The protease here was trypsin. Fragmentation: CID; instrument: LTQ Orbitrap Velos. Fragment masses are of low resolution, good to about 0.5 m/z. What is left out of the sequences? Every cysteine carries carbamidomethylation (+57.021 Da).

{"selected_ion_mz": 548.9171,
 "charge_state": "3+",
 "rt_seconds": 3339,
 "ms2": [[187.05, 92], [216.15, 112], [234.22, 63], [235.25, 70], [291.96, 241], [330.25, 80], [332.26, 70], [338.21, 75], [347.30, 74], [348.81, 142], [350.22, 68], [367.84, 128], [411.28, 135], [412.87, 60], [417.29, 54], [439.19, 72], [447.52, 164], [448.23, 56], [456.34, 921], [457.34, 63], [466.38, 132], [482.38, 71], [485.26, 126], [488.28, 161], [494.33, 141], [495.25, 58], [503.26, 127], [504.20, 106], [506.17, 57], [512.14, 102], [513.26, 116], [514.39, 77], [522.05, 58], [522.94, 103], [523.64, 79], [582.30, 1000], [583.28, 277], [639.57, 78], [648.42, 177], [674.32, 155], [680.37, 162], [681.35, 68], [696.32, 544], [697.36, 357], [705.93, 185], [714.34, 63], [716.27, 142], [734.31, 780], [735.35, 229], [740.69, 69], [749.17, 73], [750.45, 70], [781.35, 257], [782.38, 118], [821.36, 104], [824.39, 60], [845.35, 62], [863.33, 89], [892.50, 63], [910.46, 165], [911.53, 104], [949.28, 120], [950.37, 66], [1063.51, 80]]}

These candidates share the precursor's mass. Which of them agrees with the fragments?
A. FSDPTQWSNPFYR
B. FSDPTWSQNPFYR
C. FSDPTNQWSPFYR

Answer: B (FSDPTWSQNPFYR).

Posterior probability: 99%
Matched peaks: [(582.30, "y4"), (456.34, "y7++"), (734.31, "b6"), (696.32, "y5"), (583.28, "y4 iso1"), (735.35, "b6 iso1"), (705.93, "y11++"), (648.42, "y10++"), (348.81, "y5++"), (716.27, "b6-H2O"), (411.28, "b7++"), (466.38, "b8-H2O++"), (367.84, "b6++"), (485.26, "y3"), (949.28, "b8"), (821.36, "b7"), (1063.51, "b9"), (338.21, "y2"), (235.25, "b2"), (350.22, "b3"), (950.37, "b8 iso1"), (412.87, "y6++"), (824.39, "y6")]